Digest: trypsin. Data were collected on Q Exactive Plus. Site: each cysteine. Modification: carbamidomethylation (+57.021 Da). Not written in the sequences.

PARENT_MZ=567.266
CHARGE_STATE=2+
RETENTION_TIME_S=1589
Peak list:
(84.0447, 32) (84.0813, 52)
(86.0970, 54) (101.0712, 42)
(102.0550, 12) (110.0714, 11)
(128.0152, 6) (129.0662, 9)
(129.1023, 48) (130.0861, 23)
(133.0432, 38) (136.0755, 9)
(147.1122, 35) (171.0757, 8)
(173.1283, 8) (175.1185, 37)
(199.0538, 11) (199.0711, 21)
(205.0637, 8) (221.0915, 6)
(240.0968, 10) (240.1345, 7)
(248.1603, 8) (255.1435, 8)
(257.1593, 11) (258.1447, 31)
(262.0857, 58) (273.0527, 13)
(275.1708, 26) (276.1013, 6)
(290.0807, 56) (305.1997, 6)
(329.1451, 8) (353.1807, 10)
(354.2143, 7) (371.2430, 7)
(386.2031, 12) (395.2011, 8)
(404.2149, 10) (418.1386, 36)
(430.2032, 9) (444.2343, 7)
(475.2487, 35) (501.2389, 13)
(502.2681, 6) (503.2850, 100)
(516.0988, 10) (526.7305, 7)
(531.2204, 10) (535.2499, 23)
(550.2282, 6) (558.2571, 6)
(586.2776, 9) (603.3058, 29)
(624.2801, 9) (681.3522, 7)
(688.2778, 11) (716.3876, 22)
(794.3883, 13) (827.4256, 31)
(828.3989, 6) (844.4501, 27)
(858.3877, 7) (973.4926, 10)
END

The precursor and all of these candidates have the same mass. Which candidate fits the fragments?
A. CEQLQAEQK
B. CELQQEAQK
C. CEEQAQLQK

Best fit: A

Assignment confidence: 99%
Annotated peaks: y1 (147.1122); y2 (275.1708); y3 (404.2149); y4 (475.2487); y5 (603.3058); y6 (716.3876); y7 (844.4501); y8 (973.4926); b2 (290.0807); b3 (418.1386); b4 (531.2204); y1-H2O (129.1023); y1-NH3 (130.0861); y2-H2O (257.1593); y2-NH3 (258.1447); y3-H2O (386.2031); y5-NH3 (586.2776); y7-NH3 (827.4256); a1 (133.0432); a2 (262.0857); prec-H2O²⁺ (558.2571); int(QAE) (329.1451); E-H2O immonium (84.0447); K-NH3 immonium (84.0813); L/I immonium (86.0970); Q immonium (101.0712); E immonium (102.0550)